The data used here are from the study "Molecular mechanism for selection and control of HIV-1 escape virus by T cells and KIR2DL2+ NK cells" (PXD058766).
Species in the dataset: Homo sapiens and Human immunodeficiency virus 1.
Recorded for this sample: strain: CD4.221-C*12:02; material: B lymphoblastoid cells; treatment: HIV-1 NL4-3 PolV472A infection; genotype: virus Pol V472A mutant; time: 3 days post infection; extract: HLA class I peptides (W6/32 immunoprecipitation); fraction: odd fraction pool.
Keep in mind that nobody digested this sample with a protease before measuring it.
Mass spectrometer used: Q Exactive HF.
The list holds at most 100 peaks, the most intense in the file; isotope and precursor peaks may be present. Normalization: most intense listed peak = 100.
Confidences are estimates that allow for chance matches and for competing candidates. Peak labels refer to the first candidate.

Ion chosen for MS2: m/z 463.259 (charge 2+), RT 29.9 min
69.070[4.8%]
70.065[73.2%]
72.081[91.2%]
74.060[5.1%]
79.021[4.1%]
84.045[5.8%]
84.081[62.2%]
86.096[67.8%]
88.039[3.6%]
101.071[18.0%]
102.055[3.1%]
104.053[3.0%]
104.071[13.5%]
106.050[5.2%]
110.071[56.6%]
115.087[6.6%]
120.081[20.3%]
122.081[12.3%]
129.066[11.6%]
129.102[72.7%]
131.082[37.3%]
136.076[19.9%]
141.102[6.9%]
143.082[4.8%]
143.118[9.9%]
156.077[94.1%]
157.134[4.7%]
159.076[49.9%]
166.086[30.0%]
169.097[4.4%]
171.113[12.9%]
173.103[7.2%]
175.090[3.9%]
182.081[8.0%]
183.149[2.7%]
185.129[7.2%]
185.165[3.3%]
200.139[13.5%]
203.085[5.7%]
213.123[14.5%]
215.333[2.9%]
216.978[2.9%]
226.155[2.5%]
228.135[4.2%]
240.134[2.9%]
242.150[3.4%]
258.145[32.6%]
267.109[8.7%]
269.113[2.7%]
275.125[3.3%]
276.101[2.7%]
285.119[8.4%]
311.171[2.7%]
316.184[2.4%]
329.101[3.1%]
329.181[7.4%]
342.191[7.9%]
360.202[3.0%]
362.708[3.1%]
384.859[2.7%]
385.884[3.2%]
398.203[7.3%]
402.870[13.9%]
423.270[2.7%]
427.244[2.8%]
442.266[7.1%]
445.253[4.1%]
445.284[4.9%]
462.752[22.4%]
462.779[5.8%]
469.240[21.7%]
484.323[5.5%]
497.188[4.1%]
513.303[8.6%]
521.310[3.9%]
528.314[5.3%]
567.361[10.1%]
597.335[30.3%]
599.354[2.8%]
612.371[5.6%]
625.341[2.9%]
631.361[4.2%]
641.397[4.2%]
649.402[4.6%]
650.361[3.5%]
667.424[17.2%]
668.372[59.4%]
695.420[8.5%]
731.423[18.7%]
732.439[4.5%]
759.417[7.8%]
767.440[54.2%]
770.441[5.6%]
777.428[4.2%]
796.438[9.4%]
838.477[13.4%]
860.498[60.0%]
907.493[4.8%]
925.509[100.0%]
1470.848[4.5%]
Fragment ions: 156.08 = y1 +H, 285.12 = y2 +E, 398.20 = y3 +L, 469.24 = y4 +A, 597.34 = y5 +K, 668.37 = y6 +A, 767.44 = y7 +V, 838.48 = y8 +A, 159.08 = b2 +SA, 258.15 = b3 +V, 329.18 = b4 +A, 528.31 = b6 +KA, 641.40 = b7 +L, 770.44 = b8 +E, 267.11 = y2-H2O, 650.36 = y6-H2O, 240.13 = b3-H2O, 311.17 = b4-H2O, 131.08 = a2, 925.51 = parent, 143.12 = AV-CO internal, 157.13 = AL-CO internal, 171.11 = AV internal, 185.13 = AL internal, 200.14 = AK internal, 242.15 = AVA internal, 442.27 = KALE internal, 72.08 = imm(V), 84.05 = imm(E-H2O), 84.08 = imm(K-NH3), 86.10 = imm(L/I), 102.06 = imm(E), 110.07 = imm(H)
Possible identities:
* SAVAKALEH (firm, 99%)
Modified residues: none | Monoisotopic mass: 924.5029 Da | Backbone bonds with an ion: 8 of 8 | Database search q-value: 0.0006 | Protein: MICOS complex subunit MIC60 (IMMT, Q16891) | Protein positions: 447-455 | Species: Homo sapiens | Measured neutral mass: 924.503 Da | Order not shown by the fragments: none